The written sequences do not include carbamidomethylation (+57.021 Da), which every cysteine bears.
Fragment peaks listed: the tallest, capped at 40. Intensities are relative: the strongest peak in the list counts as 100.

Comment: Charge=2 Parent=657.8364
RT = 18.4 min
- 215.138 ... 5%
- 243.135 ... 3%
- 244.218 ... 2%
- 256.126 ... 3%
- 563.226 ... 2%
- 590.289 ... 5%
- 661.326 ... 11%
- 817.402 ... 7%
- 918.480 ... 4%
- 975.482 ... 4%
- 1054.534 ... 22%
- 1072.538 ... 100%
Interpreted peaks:
590.289 y7
661.326 y8
817.402 y10
918.480 y11
975.482 y12
1072.538 y13
243.135 b2
1054.534 b13
215.138 a2
Proposed sequence: IEPGTGVAGSAGGNK (prob. 99%)
Formula: C54H91N17O21 | Monoisotopic mass: 1313.6575 Da | Error: +0.5 ppm | Share of listed intensity explained: 96% | Bond coverage: 7 of 14 | Species: Drosophila melanogaster | Observed mass: 1313.658 Da

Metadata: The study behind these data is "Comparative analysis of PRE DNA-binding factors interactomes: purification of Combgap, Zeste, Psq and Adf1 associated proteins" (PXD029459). Organism of origin: Drosophila melanogaster. Sample conditions: strain: S2 cells; material: nuclear extract; extract: immunoprecipitation eluate. Peptides were produced with trypsin as the protease. Mass spectrometer: Orbitrap Fusion Lumos.